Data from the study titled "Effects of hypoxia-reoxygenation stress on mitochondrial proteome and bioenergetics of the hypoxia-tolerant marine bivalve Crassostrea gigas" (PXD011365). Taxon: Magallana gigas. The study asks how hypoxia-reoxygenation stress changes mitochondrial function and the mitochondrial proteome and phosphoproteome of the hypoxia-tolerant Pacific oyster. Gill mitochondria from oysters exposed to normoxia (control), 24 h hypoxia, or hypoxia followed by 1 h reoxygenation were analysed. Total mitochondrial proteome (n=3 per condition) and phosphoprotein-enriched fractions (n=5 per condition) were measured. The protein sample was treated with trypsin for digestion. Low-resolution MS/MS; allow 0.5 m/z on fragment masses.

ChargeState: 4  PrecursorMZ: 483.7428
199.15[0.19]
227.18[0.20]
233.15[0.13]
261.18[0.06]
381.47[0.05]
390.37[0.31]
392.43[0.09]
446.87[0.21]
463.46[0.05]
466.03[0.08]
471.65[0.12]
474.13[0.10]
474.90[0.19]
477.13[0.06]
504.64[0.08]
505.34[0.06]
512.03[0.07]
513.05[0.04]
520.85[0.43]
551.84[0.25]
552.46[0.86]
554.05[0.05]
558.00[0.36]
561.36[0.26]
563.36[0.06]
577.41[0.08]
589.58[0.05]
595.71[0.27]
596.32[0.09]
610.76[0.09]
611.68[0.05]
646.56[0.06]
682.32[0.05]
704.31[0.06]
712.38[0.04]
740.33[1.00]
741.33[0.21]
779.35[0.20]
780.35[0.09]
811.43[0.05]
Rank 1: FLQHDAVNDLPYEDKK, probability 0.99
Modifications: none | Calculated mass: 1930.9425 Da | Error: -0.2 ppm | Backbone bonds with an ion: 10 of 15 | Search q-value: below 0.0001
Annotated peaks: a_2 at 233.15; b_2 at 261.18; y_3 at 390.37; y_7²⁺ at 446.87; b_8²⁺ at 463.46; b_9²⁺ at 520.85; y_14³⁺ at 558.00; y_9²⁺ at 561.36; b_10²⁺ at 577.41; y_15³⁺ at 595.71; y_10²⁺ at 610.76; y_11²⁺ at 646.56; y_5 at 682.32; b_6 at 712.38; y_6 at 779.35; y_6 M+1 at 780.35; b_7 at 811.43